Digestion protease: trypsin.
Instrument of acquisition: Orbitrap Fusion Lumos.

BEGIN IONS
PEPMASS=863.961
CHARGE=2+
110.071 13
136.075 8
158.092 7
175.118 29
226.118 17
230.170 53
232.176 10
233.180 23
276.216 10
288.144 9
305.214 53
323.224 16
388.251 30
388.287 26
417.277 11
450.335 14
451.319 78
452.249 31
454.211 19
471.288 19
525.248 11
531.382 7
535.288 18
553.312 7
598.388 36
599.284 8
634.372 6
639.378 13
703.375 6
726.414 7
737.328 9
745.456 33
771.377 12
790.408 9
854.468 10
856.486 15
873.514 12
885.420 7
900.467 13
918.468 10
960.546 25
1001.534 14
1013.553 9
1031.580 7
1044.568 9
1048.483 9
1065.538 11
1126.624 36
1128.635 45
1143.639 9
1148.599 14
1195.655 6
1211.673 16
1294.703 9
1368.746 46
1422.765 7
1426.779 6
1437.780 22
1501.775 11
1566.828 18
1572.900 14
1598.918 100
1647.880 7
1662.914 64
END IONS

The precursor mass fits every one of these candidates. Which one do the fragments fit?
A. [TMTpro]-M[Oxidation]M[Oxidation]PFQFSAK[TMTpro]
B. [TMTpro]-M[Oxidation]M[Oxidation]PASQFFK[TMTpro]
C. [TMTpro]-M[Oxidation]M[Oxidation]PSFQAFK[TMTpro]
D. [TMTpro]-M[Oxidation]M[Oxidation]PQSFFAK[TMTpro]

The answer is B. Matched b and y ions by option: 5 for A, 9 for B, 6 for C and 5 for D.

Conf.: confident, 99%
Fragment assignments: 451.319 (y1); 598.388 (y2); 745.456 (y3); 873.514 (y4); 960.546 (y5); 1031.580 (y6); 1128.635 (y7); 452.249 (b1); 599.284 (b2); 856.486 (y4-17); 1211.673 (y8-64); 535.288 (b2-64); 703.375 (b4-64); 790.408 (b5-64); 918.468 (b6-64); 1065.538 (b7-64); 305.214 (cleaved tag)